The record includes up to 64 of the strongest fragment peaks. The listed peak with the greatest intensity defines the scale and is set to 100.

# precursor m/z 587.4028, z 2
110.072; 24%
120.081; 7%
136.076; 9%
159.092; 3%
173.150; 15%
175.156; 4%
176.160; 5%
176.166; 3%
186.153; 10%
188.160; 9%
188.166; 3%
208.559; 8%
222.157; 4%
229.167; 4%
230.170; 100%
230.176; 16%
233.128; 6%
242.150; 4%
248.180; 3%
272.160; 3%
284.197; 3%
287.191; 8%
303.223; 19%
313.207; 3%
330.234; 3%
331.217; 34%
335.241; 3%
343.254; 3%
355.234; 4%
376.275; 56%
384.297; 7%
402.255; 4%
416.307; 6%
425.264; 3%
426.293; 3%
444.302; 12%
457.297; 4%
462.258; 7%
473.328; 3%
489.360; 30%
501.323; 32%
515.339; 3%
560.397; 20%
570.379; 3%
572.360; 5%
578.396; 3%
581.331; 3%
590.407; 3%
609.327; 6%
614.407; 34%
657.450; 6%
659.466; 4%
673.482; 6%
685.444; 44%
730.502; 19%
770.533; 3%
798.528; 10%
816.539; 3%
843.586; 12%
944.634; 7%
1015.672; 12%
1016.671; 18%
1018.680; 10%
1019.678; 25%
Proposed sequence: (+229.16)-TLGLAIK(+229.16) (50%); or (+229.16)-TLGIALK(+229.16) (50%)
Measured neutral mass: 1172.791 Da
Labelled peaks under the best match:
mz,ion
230.170,intact tag
376.275,y_1
685.444,b_5
614.407,b_4
331.217,b_1
501.323,b_3
489.360,y_2
560.397,y_3
303.223,a_1
730.502,y_5
843.586,y_6
444.302,b_2
798.528,b_6
416.307,a_2
657.450,a_5
673.482,y_4
355.234,int(LGLA)
242.150,int(GLA)
426.293,b_2-H2O
284.197,int(LGL)
770.533,a_6
473.328,a_3
578.396,precursor-H2O++

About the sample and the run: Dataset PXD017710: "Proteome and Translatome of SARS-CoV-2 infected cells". Sample origin: Homo sapiens. Conditions of this sample: run type: fraction series; material: cells; fraction: 7. Digest: trypsin. Fragmentation by HCD; spectra measured on Q Exactive HF.